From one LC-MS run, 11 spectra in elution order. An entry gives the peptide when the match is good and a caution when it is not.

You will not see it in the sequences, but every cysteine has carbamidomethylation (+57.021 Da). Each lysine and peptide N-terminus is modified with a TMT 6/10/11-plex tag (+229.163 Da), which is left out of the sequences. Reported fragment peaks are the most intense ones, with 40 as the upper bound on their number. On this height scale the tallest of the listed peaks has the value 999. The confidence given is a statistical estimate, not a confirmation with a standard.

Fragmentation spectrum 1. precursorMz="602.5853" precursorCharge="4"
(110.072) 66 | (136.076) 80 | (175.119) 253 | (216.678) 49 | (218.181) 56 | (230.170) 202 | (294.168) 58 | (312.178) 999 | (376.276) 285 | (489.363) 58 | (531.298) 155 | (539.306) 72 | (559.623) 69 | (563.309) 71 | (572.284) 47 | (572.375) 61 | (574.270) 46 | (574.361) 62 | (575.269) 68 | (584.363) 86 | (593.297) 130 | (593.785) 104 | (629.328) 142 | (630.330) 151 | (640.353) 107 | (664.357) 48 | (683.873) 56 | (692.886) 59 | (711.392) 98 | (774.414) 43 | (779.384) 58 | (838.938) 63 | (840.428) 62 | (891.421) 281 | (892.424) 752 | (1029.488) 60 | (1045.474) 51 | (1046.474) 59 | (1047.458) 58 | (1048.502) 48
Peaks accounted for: 376.276 -> y1+, 489.363 -> y2+, 584.363 -> b3+, 692.886 -> b11++, 774.414 -> b12++, 838.938 -> b13++, 559.623 -> b13+++, 640.353 -> b10-H2O++, 683.873 -> b11-H2O++, 136.076 -> imm Y, 230.170 -> intact tag
Candidate: RTPGRPTSSQSYEQNIK (probable)

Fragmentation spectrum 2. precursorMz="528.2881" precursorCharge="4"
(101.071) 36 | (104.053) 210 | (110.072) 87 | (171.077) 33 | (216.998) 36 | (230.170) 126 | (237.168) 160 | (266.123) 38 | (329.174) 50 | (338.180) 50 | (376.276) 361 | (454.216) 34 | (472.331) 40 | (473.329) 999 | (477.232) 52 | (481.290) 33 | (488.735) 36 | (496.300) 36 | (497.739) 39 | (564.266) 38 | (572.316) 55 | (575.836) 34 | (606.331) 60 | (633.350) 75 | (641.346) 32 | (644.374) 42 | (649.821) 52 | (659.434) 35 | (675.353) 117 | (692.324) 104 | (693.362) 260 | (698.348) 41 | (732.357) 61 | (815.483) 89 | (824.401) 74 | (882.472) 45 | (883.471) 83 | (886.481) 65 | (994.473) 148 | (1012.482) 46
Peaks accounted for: 376.276 -> y1+, 575.836 -> y5++, 633.350 -> y6++, 732.357 -> b5+, 101.071 -> imm Q, 230.170 -> intact tag
Candidate: VAGDCLDEKQCK (probable)

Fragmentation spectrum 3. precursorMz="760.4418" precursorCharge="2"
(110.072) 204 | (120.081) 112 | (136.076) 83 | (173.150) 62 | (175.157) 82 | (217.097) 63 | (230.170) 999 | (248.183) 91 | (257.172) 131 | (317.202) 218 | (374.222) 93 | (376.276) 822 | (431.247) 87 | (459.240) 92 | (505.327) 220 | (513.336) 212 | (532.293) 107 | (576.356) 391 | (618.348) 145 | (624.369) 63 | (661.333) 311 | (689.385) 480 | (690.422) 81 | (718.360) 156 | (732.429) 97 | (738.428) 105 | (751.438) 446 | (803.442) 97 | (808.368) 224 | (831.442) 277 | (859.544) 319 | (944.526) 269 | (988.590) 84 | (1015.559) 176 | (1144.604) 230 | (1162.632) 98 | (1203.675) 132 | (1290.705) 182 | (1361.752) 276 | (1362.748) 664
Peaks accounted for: 376.276 -> y1+, 576.356 -> y3+, 859.544 -> y6+, 988.590 -> y7+, 1203.675 -> y10+, 317.202 -> b1+, 374.222 -> b2+, 431.247 -> b3+, 532.293 -> b4+, 661.333 -> b5+, 718.360 -> b6+, 831.442 -> b7+, 944.526 -> b8+, 1015.559 -> b9+, 1144.604 -> b10+, 803.442 -> a7+, 751.438 -> precursor-H2O++, 230.170 -> intact tag
Candidate: SGGTEGLLAEK (confident)

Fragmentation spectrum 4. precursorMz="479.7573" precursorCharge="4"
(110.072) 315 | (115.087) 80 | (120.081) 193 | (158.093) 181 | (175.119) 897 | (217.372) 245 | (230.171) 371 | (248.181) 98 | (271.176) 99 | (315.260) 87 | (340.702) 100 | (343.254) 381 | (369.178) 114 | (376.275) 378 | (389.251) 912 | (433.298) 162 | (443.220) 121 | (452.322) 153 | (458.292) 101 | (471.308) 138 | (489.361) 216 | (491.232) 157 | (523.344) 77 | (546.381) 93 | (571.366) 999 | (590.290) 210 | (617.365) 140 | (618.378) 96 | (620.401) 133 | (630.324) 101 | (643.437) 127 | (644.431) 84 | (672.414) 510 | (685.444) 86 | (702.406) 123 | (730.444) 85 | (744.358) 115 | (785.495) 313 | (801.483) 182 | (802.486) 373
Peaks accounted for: 376.275 -> y1+, 489.361 -> y2+, 443.220 -> b5++, 110.072 -> imm H, 230.171 -> intact tag
Candidate: HEELM[Oxidation]LGDPCLK (likely)

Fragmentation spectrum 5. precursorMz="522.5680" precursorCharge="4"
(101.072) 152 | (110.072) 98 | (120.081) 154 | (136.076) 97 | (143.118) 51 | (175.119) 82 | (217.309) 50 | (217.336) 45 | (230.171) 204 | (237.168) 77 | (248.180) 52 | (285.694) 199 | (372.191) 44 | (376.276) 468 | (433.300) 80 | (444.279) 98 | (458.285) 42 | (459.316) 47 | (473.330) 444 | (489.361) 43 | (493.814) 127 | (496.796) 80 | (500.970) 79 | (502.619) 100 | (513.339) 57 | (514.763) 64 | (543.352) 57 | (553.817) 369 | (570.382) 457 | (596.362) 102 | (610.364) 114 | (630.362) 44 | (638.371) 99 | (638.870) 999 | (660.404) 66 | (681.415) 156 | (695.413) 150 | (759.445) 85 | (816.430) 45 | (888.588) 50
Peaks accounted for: 376.276 -> y1+, 473.330 -> y2+, 237.168 -> y2++, 570.382 -> y3+, 285.694 -> y3++, 496.796 -> b4++, 553.817 -> b5++, 610.364 -> b6++, 638.870 -> b7++, 695.413 -> b8++, 759.445 -> b9++, 681.415 -> y4-NH3+, 630.362 -> b7-NH3++, 101.072 -> imm Q, 120.081 -> imm F, 230.171 -> intact tag
Candidate: EKFENLGIQPPK (confident)

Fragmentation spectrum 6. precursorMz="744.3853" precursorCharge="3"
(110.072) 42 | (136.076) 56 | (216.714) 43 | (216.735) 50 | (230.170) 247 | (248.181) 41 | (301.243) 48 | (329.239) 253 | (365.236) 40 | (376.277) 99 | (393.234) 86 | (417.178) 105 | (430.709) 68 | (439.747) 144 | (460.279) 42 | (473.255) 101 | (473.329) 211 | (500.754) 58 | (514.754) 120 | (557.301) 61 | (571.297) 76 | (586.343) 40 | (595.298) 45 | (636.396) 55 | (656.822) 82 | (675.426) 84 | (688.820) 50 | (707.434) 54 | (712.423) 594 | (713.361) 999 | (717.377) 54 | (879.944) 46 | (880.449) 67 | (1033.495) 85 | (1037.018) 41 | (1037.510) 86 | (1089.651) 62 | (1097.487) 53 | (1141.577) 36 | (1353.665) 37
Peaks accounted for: 376.277 -> y1+, 439.747 -> y4++, 879.944 -> y12++, 473.255 -> b3+, 586.343 -> b4+, 717.377 -> b5+, 880.449 -> b6+, 1353.665 -> b11+, 136.076 -> imm Y, 230.170 -> intact tag
Candidate: GADIMYTGTVDCWRK (probable)

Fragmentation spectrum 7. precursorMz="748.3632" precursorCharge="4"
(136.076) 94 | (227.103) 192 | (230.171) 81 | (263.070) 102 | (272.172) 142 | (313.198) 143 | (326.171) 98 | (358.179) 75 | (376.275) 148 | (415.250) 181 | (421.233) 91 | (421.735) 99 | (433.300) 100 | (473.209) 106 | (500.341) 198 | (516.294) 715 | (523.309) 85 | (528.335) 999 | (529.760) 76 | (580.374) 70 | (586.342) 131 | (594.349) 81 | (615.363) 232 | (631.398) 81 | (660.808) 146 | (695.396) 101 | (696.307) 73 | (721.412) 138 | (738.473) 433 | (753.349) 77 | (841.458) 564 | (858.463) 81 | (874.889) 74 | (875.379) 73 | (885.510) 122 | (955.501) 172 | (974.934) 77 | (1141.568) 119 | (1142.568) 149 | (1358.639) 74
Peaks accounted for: 376.275 -> y1+, 523.309 -> y2+, 594.349 -> y3+, 695.396 -> y4+, 858.463 -> y5+, 529.760 -> b8++, 660.808 -> b10++, 753.349 -> b12++, 874.889 -> b14++, 974.934 -> b16++, 631.398 -> y4-CH4SO+, 136.076 -> imm Y, 230.171 -> intact tag
Candidate: GSVHDFADFDANQDAEALYTAM[Oxidation]K (probable)

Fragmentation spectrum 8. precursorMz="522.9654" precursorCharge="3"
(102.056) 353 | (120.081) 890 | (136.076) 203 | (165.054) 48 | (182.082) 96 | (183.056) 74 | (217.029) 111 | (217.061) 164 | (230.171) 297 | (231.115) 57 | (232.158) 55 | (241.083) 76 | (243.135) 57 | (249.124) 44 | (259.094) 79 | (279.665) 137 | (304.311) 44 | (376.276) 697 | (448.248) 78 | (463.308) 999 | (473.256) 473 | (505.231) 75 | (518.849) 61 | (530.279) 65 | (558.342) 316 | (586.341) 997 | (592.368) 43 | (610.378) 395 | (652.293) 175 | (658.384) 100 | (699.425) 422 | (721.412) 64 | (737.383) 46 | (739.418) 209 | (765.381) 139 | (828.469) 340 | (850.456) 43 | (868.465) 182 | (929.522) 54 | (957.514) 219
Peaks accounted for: 376.276 -> y1+, 463.308 -> y2+, 232.158 -> y2++, 610.378 -> y3+, 739.418 -> y4+, 868.465 -> y5+, 473.256 -> b2+, 586.341 -> b3+, 699.425 -> b4+, 828.469 -> b5+, 957.514 -> b6+, 592.368 -> y3-H2O+, 721.412 -> y4-H2O+, 850.456 -> y5-H2O+, 558.342 -> a3+, 241.083 -> internal EE-H2O, 243.135 -> internal LE, 259.094 -> internal EE, 102.056 -> imm E, 120.081 -> imm F, 230.171 -> intact tag
Candidate: ENILEEFSK (confident)

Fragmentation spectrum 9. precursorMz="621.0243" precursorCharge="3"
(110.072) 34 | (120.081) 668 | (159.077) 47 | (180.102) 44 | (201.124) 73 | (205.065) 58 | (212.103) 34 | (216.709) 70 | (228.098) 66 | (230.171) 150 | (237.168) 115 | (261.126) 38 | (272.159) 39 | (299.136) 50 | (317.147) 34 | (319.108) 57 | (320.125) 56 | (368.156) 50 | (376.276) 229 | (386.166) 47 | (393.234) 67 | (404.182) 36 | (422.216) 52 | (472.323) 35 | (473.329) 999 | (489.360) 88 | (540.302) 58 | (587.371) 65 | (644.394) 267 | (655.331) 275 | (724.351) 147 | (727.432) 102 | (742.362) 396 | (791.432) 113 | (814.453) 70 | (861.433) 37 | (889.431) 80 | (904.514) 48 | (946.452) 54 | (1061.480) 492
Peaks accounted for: 376.276 -> y1+, 489.360 -> y2+, 814.453 -> b5+, 230.171 -> intact tag
Candidate: ILQDDVACDIIK (probable)
Likely co-fragmented peptide: YFDSFGDLSSASAIM[Oxidation]GNPK, 4+, precursor 621.07. Ions: 473.329 -> y2+, 540.302 -> b2+, 587.371 -> y3+, 644.394 -> y4+, 655.331 -> b3+, 742.362 -> b4+, 791.432 -> y5+, 889.431 -> b5+, 904.514 -> y6+, 946.452 -> b6+, 1061.480 -> b7+

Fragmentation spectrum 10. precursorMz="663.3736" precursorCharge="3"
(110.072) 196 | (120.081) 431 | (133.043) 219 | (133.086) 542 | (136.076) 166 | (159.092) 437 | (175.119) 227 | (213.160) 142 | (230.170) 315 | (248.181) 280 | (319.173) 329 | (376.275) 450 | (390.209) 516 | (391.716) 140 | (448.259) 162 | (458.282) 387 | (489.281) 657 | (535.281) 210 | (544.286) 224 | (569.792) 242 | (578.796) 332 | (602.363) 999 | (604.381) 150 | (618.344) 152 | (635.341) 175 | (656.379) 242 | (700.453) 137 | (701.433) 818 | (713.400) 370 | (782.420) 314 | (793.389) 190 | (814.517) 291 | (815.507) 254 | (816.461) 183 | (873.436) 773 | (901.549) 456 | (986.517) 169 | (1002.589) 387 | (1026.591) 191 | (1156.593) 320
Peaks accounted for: 175.119 -> y1+, 319.173 -> y3+, 390.209 -> y4+, 489.281 -> y5+, 602.363 -> y6+, 701.433 -> y7+, 814.517 -> y8+, 901.549 -> y9+, 1002.589 -> y10+, 458.282 -> b2+, 656.379 -> b4+, 713.400 -> b5+, 873.436 -> b6+, 986.517 -> b7+, 1156.593 -> b9-H2O+, 213.160 -> internal LV, 133.043 -> imm C(cam), 230.170 -> intact tag
Candidate: LDPTGCLTSLVLVASGR (confident)

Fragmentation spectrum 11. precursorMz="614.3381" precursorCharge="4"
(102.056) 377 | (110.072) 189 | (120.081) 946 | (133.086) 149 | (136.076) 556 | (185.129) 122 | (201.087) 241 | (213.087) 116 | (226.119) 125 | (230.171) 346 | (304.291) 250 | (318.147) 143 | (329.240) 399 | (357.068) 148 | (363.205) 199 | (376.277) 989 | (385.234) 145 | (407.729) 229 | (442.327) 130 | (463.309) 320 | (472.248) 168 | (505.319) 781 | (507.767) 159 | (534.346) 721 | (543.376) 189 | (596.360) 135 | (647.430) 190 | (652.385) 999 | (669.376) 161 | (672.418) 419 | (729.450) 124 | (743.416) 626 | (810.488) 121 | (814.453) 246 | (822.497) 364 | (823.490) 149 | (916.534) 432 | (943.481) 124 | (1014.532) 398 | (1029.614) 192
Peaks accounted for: 376.277 -> y1+, 505.319 -> y2+, 652.385 -> y3+, 822.497 -> y5+, 329.240 -> b1+, 743.416 -> b5+, 814.453 -> b6+, 1014.532 -> b8+, 596.360 -> b4-H2O+, 185.129 -> internal AL, 201.087 -> internal EA, 318.147 -> internal LM[Oxidation]G, 102.056 -> imm E, 120.081 -> imm F, 230.171 -> intact tag
Candidate: VPSTEAEALASSLM[Oxidation]GLFEK (confident)

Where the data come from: Material from Rattus norvegicus was analysed. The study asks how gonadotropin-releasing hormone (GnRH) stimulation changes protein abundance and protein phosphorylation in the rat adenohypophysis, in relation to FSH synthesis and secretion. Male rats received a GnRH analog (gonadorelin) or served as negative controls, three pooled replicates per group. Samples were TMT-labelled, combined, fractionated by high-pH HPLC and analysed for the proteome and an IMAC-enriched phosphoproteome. enzyme=trypsin. Acquired on Q Exactive HF with HCD.